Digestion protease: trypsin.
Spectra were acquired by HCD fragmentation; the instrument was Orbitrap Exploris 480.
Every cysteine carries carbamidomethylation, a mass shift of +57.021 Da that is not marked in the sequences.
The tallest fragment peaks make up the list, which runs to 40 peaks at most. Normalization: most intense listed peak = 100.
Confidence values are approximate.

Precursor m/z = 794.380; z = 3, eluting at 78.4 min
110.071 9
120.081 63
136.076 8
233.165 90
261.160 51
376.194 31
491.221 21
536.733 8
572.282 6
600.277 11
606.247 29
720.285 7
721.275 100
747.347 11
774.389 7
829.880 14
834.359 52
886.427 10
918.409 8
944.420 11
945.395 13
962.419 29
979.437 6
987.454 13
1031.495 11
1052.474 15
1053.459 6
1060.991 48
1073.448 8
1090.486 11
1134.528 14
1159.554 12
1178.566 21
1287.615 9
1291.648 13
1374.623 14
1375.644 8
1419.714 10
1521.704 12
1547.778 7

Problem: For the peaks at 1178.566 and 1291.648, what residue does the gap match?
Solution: The match is leucine or isoleucine (L/I): gap 113.082, residue mass 113.084.

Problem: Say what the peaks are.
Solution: y7 = 721.275, a2 = 233.165, immonium F = 120.081, y8 = 834.359, b2 = 261.160, y19 2+ = 1060.991, y4 = 376.194, y6 = 606.247, y9 = 962.419, y5 = 491.221, b10 = 1178.566, y19-NH3 2+ = 1052.474, y20 2+ = 1134.528, y13 = 1374.623, y15 2+ = 829.880, b11 = 1291.648, y9-NH3 = 945.395, y18 2+ = 987.454, y14 = 1521.704, y9-H2O = 944.420, y10 = 1090.486, b12 = 1419.714, y16 2+ = 886.427, immonium H = 110.071, y10-H2O 2+ = 536.733, y10-NH3 = 1073.448, b13 = 1547.778, b13 2+ = 774.389

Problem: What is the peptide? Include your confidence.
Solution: IFFSDIHFGNIQQIN(deam)DDGSGR
Match confidence: very strong, 99%

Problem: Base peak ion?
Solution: m/z 721.275 is assigned as y7, that is, the last 7 residues (NDDGSGR), charge 1+.

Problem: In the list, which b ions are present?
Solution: b2, b10, b11, b12 and b13.

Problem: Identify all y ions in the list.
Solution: y4, y5, y6, y7, y8, y9, y10, y13, y14, y15, y16, y18, y19 and y20.

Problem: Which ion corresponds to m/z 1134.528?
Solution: m/z 1134.528 is labelled y20 2+, which refers to the last 20 residues (FFSDIHFGNIQQINDDGSGR), charge 2+.